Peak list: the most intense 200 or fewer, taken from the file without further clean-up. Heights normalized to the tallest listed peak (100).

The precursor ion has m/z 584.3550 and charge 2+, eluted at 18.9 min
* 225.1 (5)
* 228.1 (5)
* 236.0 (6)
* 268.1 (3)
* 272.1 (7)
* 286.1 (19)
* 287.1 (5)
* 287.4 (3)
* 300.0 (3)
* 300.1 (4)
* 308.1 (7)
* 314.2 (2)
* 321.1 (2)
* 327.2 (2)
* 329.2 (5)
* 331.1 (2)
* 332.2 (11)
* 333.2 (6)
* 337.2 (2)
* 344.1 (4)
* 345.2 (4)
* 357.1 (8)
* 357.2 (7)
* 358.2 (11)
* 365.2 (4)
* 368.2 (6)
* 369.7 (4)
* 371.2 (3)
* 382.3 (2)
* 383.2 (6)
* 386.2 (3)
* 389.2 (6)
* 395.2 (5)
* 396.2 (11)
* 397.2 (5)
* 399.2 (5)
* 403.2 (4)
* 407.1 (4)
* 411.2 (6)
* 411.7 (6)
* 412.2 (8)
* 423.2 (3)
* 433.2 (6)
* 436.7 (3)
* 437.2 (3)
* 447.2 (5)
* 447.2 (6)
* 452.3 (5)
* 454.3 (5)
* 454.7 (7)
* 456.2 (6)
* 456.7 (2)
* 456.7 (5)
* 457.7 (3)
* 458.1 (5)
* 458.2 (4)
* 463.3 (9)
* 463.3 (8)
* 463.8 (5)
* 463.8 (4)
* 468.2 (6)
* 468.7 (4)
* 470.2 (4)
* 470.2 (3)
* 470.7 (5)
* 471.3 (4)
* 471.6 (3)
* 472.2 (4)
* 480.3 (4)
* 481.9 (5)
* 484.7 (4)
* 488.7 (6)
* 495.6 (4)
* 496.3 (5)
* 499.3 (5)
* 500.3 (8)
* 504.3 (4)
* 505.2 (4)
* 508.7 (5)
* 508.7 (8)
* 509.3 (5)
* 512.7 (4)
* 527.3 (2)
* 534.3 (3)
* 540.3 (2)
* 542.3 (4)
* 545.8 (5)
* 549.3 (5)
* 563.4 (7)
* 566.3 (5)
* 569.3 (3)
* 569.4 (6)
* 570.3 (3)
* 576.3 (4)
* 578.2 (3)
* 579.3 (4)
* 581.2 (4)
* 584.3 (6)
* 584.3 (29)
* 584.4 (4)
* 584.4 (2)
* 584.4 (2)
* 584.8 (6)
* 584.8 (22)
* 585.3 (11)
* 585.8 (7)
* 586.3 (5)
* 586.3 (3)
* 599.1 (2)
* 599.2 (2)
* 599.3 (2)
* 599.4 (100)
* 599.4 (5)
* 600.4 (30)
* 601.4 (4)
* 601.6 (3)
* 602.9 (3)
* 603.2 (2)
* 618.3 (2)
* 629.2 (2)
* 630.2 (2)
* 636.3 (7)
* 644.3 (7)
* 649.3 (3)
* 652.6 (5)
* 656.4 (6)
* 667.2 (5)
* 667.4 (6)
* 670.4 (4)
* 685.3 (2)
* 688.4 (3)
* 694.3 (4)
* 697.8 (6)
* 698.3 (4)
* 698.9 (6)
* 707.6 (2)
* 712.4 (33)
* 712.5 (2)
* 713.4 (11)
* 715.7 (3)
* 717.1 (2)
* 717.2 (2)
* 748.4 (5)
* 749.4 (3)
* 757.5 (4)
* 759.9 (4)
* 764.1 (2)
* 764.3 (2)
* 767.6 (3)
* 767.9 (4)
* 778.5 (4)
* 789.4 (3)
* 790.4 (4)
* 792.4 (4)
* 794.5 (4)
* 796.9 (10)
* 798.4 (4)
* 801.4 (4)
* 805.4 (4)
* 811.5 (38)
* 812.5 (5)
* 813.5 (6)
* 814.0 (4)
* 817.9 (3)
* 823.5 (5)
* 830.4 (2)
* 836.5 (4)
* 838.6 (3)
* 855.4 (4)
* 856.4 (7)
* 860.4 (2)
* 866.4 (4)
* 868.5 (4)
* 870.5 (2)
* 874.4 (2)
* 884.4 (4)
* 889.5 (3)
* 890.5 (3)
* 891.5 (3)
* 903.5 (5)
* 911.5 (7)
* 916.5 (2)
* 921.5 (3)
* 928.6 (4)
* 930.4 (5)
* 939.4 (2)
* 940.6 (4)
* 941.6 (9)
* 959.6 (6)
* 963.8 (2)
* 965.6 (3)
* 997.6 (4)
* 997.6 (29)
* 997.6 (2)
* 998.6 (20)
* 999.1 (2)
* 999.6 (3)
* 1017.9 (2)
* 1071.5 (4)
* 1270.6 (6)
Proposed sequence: AVGEVLPAVKGK, probability 0.98
Molecular formula: C53H94N14O15 | Monoisotopic mass: 1166.7023 Da | Protein match: Glyceraldehyde-3-phosphate dehydrogenase (gapC, Q43311) | Residues: 231-242 | Measured neutral mass: 1166.695 Da
Fragment assignments:
m/z 332.2: y3
m/z 599.4: y6
m/z 712.4: y7
m/z 811.5: y8
m/z 940.6: y9
m/z 997.6: y10
m/z 228.1: b3
m/z 357.1: b4
m/z 456.2: b5
m/z 569.4: b6
m/z 836.5: b9
m/z 314.2: y3-H2O
m/z 329.2: a4
m/z 812.5: y8 isotope

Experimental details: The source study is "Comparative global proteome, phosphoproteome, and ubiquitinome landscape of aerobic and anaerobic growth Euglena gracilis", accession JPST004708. The sample was sourced from Euglena gracilis. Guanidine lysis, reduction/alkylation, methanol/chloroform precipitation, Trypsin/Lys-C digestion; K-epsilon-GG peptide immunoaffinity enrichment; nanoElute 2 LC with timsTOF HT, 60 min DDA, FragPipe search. Sample conditions: strain: NIES-48; material: cells; treatment: aerobic; medium: nitrogen-free modified Cramer-Myers medium pH 3.5; extract: K-epsilon-GG ubiquitin remnant peptide enrichment; method: timsTOF HT, 60 min gradient, DDA. The digesting enzyme was trypsin. MS2 resolution: low (0.5 m/z tolerance).